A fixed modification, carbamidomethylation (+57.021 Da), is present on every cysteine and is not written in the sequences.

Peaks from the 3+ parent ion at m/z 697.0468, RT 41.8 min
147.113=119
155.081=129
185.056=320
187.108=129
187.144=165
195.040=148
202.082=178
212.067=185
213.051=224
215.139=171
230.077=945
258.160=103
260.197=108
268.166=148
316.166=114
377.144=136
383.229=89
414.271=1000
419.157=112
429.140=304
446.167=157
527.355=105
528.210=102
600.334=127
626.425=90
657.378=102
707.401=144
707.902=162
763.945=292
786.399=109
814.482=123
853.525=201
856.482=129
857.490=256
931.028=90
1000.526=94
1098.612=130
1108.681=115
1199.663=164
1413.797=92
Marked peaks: 147.113 (y1), 260.197 (y2), 414.271 (y4), 527.355 (y5), 626.425 (y6), 856.482 (y8), 1098.612 (y10), 1199.663 (y11), 600.334 (y11^2), 1413.797 (y13), 707.401 (y13^2), 763.945 (y14^2), 230.077 (b2), 377.144 (b3), 212.067 (b2-H2O), 213.051 (b2-NH3), 446.167 (b4-H2O), 202.082 (a2), 155.081 (internal-PG), 187.108 (internal-SV), 187.144 (internal-IT-CO), 215.139 (internal-IT), 268.166 (internal-LPG), 707.902 (y13^2+i)
Candidates:
- DNFSVITITNKDDVLPGLK, probability 0.99
Mods: none
Intensity explained: 69%
Protein: UPF0229 protein Cthe_1204 (Cthe_1204, A3DEQ7)
Protein positions: 396-414
Neutral mass: 2088.119 Da

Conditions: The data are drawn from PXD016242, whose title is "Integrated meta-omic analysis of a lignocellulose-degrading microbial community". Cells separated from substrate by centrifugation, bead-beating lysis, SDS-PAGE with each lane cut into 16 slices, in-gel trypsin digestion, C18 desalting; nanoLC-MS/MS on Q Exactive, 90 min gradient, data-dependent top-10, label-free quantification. Conditions of this sample: organism: SEM1b microbial consortium (Ruminiclostridium thermocellum, Coprothermobacter proteolyticus, Methanothermobacter thermautotrophicus and others); material: cells from culture; medium: spruce cellulose medium; time: 13 h. Cleavage enzyme: trypsin. How were the spectra acquired? On Q Exactive, using HCD.